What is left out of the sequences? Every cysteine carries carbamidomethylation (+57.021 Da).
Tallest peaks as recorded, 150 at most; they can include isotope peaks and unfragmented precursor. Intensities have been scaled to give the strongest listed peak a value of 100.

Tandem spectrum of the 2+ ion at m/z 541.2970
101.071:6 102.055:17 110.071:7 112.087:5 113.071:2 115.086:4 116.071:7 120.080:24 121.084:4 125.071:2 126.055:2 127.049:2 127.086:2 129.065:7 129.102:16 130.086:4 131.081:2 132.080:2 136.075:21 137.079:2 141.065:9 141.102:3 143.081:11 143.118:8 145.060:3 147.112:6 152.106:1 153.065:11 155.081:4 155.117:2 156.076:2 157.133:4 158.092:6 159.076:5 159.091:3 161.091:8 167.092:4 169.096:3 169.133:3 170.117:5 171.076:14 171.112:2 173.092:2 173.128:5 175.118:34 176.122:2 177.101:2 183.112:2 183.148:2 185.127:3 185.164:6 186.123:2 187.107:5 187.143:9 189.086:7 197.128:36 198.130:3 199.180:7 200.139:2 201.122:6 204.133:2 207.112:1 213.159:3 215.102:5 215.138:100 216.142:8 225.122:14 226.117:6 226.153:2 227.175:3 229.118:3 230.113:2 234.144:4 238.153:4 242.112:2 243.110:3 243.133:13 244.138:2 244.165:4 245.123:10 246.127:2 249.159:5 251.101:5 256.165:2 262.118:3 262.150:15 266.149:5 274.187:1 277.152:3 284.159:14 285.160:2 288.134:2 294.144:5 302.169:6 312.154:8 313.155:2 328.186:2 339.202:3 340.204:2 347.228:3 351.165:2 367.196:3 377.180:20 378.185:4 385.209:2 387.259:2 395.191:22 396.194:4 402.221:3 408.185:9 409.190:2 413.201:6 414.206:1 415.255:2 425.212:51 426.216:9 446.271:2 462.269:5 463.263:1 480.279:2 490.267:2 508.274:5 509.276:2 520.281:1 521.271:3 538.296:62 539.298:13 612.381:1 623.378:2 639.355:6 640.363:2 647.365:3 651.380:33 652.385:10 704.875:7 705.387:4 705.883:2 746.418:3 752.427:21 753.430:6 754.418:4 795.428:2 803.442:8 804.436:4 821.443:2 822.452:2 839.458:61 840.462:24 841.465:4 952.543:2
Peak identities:
mz,ion
175.118,y1+
262.150,y2+
425.212,y3+
538.296,y4+
651.380,y5+
752.427,y6+
839.458,y7+
952.543,y8+
243.133,b2+
158.092,y1-NH3+
244.138,y2-H2O+
245.123,y2-NH3+
408.185,y3-NH3+
520.281,y4-H2O+
521.271,y4-NH3+
821.443,y7-H2O+
225.122,b2-H2O+
312.154,b3-H2O+
413.201,b4-H2O+
102.055,a1+
215.138,a2+
302.169,a3+
161.091,int(ST-CO)
171.076,int(ST-H2O)
173.128,int(LS-CO)
183.112,int(LS-H2O)
189.086,int(ST)
199.180,int(LI-CO)
201.122,int(LS)
227.175,int(LI)
249.159,int(IY-CO)
251.101,int(YS)
277.152,int(IY)
415.255,int(LSTL)
112.087,R-NH3 immonium
136.075,Y immonium
137.079,Y immonium M+1
176.122,y1+ M+1
216.142,a2+ M+1
246.127,y2-NH3+ M+1
313.155,b3-H2O+ M+1
409.190,y3-NH3+ M+1
414.206,b4-H2O+ M+1
426.216,y3+ M+1
539.298,y4+ M+1
652.385,y5+ M+1
753.430,y6+ M+1
822.452,y7-H2O+ M+1
840.462,y7+ M+1
841.465,y7+ M+2
First choice: ELSTLIYSR
Estimated confidence: 99%
Lower-ranked matches: none in contention
Mods: none
Chemical formula: C48H80N12O16
Theoretical neutral mass: 1080.5815 Da
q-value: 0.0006
Neutral mass: 1080.579 Da

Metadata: Proteins were digested with trypsin. The spectra come from Q Exactive HF, and fragmentation was by HCD.